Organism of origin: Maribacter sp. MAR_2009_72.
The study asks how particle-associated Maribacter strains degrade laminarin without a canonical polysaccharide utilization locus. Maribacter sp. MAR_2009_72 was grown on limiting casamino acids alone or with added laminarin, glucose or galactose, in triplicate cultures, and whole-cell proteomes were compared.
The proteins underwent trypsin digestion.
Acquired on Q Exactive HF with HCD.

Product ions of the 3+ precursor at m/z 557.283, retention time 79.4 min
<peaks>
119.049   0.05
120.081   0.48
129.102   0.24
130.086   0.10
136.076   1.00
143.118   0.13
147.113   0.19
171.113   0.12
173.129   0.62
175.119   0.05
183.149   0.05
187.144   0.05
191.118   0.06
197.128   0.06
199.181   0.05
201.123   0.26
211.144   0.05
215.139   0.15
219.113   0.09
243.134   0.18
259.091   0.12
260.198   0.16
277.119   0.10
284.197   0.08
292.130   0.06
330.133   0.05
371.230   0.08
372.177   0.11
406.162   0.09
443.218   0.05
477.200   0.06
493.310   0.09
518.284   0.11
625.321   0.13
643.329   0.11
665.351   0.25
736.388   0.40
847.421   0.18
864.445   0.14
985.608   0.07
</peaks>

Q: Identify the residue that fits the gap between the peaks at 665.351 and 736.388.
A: Measured gap 71.037 versus residue mass 71.037: a match to alanine (A).

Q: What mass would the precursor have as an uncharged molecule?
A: By the relation M = (m/z − 1.00728) × 3, M is 1668.827 Da.

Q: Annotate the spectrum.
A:
147.113  y1
260.198  y2
518.284  y4
665.351  y5
736.388  y6
864.445  y7
201.123  b2
643.329  b6
129.102  y1-H2O
130.086  y1-NH3
371.230  y3-H2O
847.421  y7-NH3
625.321  b6-H2O
173.129  a2
191.118  internal-AF-CO
215.139  internal-LE-CO
219.113  internal-AF
243.134  internal-LE
259.091  internal-EE
277.119  internal-FE
292.130  internal-YQ
330.133  internal-EEA
372.177  internal-LEE
406.162  internal-FEE
477.200  internal-AFEE
120.081  immonium F
136.076  immonium Y

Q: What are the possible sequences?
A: {"TVLEEAYQAFEEIK": "confident, 99%"}

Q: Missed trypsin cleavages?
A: It has none.

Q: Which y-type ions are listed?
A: y1, y2, y4, y5, y6 and y7.